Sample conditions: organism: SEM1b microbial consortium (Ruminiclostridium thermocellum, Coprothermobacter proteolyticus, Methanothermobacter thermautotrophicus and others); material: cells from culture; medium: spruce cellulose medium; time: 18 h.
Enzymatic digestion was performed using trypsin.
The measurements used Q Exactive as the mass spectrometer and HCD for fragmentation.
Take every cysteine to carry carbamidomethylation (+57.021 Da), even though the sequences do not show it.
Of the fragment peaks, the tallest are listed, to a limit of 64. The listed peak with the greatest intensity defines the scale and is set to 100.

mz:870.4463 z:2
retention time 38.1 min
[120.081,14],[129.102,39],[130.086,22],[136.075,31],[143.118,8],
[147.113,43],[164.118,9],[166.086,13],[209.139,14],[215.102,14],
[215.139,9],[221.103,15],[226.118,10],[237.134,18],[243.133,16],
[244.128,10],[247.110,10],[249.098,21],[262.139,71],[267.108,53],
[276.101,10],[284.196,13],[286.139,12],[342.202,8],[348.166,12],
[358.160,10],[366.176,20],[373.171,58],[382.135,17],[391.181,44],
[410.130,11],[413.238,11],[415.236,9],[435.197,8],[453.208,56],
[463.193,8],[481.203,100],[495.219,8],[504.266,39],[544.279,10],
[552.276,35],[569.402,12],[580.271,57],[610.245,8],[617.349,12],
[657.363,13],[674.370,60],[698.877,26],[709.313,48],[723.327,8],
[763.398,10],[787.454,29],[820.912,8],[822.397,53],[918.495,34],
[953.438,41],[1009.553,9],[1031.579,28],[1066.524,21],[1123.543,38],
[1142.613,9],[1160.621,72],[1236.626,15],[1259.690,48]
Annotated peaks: 147.113: y1 +K; 262.139: y2 +D; 391.181: y3 +E; 504.266: y4 +I; 617.349: y5 +L; 674.370: y6 +G; 787.454: y7 +I; 918.495: y8 +M; 1031.579: y9 +L; 1160.621: y10 +E; 1259.690: y11 +V; 698.877: y12 2+ +H; 763.398: y13 2+ +E; 820.912: y14 2+ +D; 215.102: b2 +VD; 481.203: b4 +EH; 580.271: b5 +V; 709.313: b6 +E; 822.397: b7 +L; 953.438: b8 +M; 1066.524: b9 +I; 1123.543: b10 +G; 1236.626: b11 +L; 129.102: y1-H2O; 130.086: y1-NH3; 244.128: y2-H2O; 373.171: y3-H2O; 1142.613: y10-H2O; 463.193: b4-H2O; 453.208: a4; 552.276: a5; 209.139: int HV-CO; 215.139: int EL-CO; 237.134: int HV; 243.133: int EL; 249.098: int EH-H2O; 267.108: int EH; 284.196: int IGL; 342.202: int VEL; 348.166: int EHV-H2O; 358.160: int IED; 366.176: int EHV; 382.135: int DEH; 413.238: int GLIE; 415.236: int LMIG; 495.219: int EHVE
Sequences that fit:
#1 VDEHVELMIGLIEDK - near certain
Mods: none; Molecular formula: C76H126N18O26S; Theoretical neutral mass: 1738.8811 Da; Explained intensity: 87%; Bond coverage: 14 of 14; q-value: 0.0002; Species: Methanothermobacter thermautotrophicus; Precursor neutral mass: 1738.878 Da; Order taken from the database: none